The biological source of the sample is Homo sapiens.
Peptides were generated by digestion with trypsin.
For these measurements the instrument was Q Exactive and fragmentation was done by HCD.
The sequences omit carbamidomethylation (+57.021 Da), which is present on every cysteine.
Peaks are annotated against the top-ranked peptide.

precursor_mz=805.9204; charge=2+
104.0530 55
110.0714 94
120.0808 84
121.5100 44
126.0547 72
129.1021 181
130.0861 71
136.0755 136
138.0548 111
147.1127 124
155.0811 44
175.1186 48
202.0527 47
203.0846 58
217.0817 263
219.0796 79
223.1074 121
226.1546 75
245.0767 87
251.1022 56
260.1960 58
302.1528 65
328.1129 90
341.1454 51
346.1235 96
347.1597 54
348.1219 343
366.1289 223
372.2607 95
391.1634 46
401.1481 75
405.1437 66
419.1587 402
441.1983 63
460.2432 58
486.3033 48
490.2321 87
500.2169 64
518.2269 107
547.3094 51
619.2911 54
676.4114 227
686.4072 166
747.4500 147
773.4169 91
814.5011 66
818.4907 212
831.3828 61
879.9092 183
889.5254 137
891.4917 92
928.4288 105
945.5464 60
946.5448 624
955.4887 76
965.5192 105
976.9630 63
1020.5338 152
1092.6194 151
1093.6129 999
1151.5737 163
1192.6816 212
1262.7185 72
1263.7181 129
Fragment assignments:
147.1127  y1 +K
676.4114  y5
747.4500  y6 +A
818.4907  y7 +A
889.5254  y8 +A
946.5448  y9 +G
1093.6129  y10 +F
547.3094  y10²⁺
1192.6816  y11 +V
1263.7181  y12 +A
217.0817  b2 +SE
348.1219  b3 +M
419.1587  b4 +A
518.2269  b5 +V
129.1021  y1-H2O
130.0861  y1-NH3
401.1481  b4-H2O
500.2169  b5-H2O
391.1634  a4
490.2321  a5
203.0846  int(MA)
302.1528  int(MAV)
104.0530  imm. M
120.0808  imm. F
136.0755  imm. Y
Leading candidate: SEMAVFGAAAPYLRK
Match probability: 0.99
Modified residues: none
Molecular formula: C73H115N19O20S
Calculated mass: 1609.8286 Da
Share of listed intensity explained: 59%
Cleavages seen: 10 of 14
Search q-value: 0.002
Source protein: Myosin-7 (MYH7, P12883)
Position in protein: 4-18
Protein's organism: Homo sapiens
Peptide ends: one end was not made by the enzyme
Residues whose order the peaks leave open: S1-E2, P11-R14